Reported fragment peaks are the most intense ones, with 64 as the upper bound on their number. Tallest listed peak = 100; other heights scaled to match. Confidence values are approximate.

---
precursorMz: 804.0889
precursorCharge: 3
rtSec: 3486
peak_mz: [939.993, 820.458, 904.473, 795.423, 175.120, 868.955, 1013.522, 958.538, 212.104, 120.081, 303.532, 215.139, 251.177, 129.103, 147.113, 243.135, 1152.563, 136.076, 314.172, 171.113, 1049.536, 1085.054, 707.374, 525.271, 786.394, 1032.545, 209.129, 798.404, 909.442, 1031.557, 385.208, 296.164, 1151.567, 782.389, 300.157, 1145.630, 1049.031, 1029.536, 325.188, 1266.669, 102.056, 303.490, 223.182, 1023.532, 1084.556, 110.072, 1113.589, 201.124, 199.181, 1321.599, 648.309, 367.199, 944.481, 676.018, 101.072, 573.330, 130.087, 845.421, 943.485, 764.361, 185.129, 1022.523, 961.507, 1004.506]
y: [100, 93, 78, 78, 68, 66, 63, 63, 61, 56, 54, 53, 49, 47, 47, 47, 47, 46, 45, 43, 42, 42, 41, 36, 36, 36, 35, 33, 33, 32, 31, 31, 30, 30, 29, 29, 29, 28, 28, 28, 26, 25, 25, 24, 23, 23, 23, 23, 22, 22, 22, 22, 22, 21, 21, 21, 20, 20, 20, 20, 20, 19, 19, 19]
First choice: ELAAFAAFGSDLDKVTQSRLDR (prob. 90%)
Mods: none; Formula: C105H168N30O35; Theoretical neutral mass: 2409.2288 Da; Precursor mass error: +6.6 ppm; Intensity explained: 41%; Backbone bonds with an ion: 9 of 21; Observed mass: 2409.245 Da; Order not fixed by the main ion series: E1-L2, G9-R19, L20-D21
Ion assignments: 939.993 y17 2+ | 904.473 y16 2+ | 795.423 y14 2+ | 175.120 y1 | 868.955 y15 2+ | 1013.522 y18 2+ | 120.081 F immonium | 215.139 a2 | 243.135 b2 | 314.172 b3 | 1049.536 y19 2+ isotope | 1085.054 y20 2+ isotope | 798.404 precursor-NH3 3+ | 385.208 b4 | 296.164 b3-H2O | 1049.031 y19 2+ | 102.056 a1 | 1084.556 y20 2+ | 367.199 b4-H2O | 101.072 Q immonium | 1004.506 b19 2+
Probably co-isolated: IHEVLDIPNLIEIQQQSYQK (3+, m/z 803.44): 147.113 y1 | 525.271 y4 | 707.374 b6 | 820.458 b7 | 909.442 y7 | 1022.523 y8 | 1031.557 b9 | 1151.567 y9

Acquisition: In terms of species, the sample is from Cohnella sp. A xanthan-degrading Cohnella sp. isolate from spoiled food thickener was grown on LB, glucose mineral medium or xanthan mineral medium. Culture supernatant secretomes (three biological replicates per medium) were compared by label-free proteomics to find xanthan-induced enzymes, leading to the xanthanase CspXan9 and its novel CBM66 xanthan-binding module. Sample conditions: strain: 56 VKM B-36720; genome: JAZDQE000000000; material: culture supernatant (secretome); extract: in-gel tryptic digest. enzyme=trypsin. Acquisition: HCD on Q Exactive HF.